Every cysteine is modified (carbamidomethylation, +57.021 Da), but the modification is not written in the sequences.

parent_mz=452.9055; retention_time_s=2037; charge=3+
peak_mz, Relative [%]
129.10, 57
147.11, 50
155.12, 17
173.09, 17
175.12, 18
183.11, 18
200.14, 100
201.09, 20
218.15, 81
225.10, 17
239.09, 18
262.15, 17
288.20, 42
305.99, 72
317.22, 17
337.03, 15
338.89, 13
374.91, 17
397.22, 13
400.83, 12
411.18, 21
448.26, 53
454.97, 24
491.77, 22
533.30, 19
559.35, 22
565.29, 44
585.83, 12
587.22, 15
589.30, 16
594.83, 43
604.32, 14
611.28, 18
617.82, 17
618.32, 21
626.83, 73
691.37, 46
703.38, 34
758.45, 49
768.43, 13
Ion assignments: 200.14 = a2, 218.15 = y2, 129.10 = y1-H2O, 448.26 = y8++, 147.11 = y1, 758.45 = y7, 565.29 = y10++, 491.77 = y9++, 559.35 = y5, 317.22 = y3
Ranked matches:
1. NLM[+15.9949]SHAQELVAK [0.99]
Modified residues: oxidation on M3; Mass error: +5.8 ppm; Intensity explained: 41%; Bond coverage: 8 of 11; From protein: Nuclear receptor subfamily 5 group A member 2 (NR5A2, O00482); Protein positions: 426-437; Taxon: Homo sapiens; Observed mass: 1355.695 Da

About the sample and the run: The sample was sourced from Homo sapiens. Fragmentation method: HCD.